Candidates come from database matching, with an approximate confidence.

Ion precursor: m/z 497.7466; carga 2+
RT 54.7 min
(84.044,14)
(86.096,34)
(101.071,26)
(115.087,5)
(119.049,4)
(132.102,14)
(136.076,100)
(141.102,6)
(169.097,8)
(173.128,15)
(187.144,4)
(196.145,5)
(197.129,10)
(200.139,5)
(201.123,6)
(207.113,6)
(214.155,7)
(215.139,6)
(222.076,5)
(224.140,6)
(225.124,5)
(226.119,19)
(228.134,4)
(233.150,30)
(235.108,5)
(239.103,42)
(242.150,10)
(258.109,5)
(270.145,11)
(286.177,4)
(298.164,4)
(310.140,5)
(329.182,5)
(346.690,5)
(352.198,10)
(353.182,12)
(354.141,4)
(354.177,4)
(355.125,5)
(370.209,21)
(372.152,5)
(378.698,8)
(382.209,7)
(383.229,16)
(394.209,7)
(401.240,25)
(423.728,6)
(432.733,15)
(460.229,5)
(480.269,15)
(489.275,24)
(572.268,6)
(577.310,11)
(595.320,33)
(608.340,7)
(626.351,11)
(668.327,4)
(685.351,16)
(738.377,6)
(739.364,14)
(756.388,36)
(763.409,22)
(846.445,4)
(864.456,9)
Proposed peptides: {"SLQENIAYG": "99%"}
Modifications: none | Calculated monoisotopic mass: 993.4767 Da | Precursor mass error: +1.9 ppm | Bond coverage: 5 of 8 | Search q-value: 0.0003 | Protein's organism: Homo sapiens | Measured neutral mass: 993.479 Da | Order not shown by the fragments: S1-L2, E4-N5, Y8-G9
Ion assignments: E-H2O immonium 84.044 | L/I immonium 86.096 | Q immonium 101.071 | Y immonium 136.076 | a2 173.128 | b2 201.123 | y2 239.103 | y3 310.140 | b3 329.182 | internal QEN-H2O 354.141 | internal QEN 372.152 | b5 572.268 | b6-NH3 668.327 | b6 685.351 | b7-H2O 738.377 | b7-NH3 739.364 | b7 756.388
Probably mixed in: QLQPQPATL, 2+, precursor 498.28. Ions: y1 132.102 | y2 233.150 | b2 242.150 | b3 370.209 | y4 401.240 | b5 595.320 | y6 626.351 | b7 763.409 | b8 864.456

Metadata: The sample material stems from Homo sapiens. Sample conditions: run type: fraction series; strain: SK-N-MC expressing HLA-A*02:01; material: cells; health: Ewing sarcoma; treatment: interferon gamma; dose: 100 IU/mL; time: 24 h; extract: HLA class I peptides (bb7.2 immunoprecipitation); fraction: 4. Measurement was carried out with no protease digestion. MS/MS on Orbitrap Fusion, fragmentation by HCD.